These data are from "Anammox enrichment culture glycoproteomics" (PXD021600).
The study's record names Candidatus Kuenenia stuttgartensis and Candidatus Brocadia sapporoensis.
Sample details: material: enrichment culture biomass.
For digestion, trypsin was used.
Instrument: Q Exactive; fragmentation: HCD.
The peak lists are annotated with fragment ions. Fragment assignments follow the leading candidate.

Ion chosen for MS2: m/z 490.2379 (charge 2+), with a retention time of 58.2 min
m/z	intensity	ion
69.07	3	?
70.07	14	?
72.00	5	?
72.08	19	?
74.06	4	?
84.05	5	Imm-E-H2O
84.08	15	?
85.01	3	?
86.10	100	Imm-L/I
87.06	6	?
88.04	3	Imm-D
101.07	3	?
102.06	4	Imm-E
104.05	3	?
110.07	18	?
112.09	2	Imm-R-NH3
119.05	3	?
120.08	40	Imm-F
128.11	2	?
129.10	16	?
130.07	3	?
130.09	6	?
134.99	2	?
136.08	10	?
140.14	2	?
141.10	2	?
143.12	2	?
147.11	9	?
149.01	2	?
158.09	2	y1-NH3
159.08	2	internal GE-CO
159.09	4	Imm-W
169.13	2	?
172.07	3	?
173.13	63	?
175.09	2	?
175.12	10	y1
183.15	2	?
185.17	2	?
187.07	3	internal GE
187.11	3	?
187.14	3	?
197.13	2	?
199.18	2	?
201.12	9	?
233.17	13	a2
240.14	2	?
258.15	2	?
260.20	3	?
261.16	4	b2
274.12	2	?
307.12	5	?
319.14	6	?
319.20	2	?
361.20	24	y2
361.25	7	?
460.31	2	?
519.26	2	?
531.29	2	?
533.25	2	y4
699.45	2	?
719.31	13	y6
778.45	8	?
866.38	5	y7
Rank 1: IFGEGDWR
ID confidence: very strong, 98%
Elemental formula: C45H62N12O13 | Error: +5.4 ppm | Matched intensity: 45% | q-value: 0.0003
Probably mixed in: SLGNFVTLK [z=2] - 147.11 -> y1; 201.12 -> b2; 258.15 -> b3; 260.20 -> y2; 361.25 -> y3; 460.31 -> y4; 519.26 -> b5; 778.45 -> y7